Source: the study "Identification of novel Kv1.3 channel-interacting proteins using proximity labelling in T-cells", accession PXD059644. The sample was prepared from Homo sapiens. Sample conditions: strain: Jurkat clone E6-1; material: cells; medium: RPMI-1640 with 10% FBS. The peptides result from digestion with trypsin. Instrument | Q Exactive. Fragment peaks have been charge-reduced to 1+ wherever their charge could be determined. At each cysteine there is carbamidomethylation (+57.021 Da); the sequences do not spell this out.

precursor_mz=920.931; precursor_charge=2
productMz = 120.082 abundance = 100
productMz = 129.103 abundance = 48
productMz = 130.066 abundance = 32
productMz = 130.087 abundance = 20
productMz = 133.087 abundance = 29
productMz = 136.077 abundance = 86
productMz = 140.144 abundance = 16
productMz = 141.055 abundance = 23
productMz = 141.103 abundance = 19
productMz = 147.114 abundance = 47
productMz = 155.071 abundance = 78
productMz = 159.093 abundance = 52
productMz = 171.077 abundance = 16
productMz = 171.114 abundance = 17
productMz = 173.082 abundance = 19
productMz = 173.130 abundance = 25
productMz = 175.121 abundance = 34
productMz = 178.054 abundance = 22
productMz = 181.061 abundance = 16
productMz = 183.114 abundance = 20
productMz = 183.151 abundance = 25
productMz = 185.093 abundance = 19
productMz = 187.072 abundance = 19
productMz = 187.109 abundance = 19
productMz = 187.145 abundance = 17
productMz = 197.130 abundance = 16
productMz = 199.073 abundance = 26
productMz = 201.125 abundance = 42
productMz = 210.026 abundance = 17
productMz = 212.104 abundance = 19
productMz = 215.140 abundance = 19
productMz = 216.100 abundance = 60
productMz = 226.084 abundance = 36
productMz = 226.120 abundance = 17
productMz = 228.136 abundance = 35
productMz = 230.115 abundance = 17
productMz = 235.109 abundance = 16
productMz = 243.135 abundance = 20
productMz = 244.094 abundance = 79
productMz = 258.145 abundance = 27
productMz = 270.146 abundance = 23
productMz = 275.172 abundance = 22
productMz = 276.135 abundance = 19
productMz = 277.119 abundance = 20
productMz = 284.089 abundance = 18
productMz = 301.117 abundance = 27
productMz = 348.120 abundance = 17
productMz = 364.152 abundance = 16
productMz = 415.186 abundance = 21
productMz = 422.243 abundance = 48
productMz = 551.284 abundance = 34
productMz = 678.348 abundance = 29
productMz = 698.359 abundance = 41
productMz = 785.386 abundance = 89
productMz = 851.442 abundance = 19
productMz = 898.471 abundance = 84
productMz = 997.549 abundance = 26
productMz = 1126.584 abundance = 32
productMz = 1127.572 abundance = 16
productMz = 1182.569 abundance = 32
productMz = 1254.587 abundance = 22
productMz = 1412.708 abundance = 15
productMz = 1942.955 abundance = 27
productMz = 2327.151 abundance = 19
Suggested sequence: NEGEDGLEVLSFEFQK
P(correct): 0.99
Modifications: none; Molecular formula: C81H121N19O30; Calculated monoisotopic mass: 1839.8527 Da; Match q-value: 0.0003; Taxon: Homo sapiens; Precursor neutral mass: 1839.847 Da
Fragment ions:
* 120.082 = F immonium
* 129.103 = y1-H2O
* 130.087 = y1-NH3
* 147.114 = y1
* 216.100 = a2
* 226.084 = b2-H2O
* 244.094 = b2
* 258.145 = y2-NH3
* 275.172 = y2
* 284.089 = b3-NH3
* 301.117 = b3
* 364.152 = internal SFE
* 415.186 = internal EDGL
* 422.243 = y3
* 551.284 = y4
* 698.359 = y5
* 785.386 = y6
* 898.471 = y7
* 997.549 = y8
* 1126.584 = y9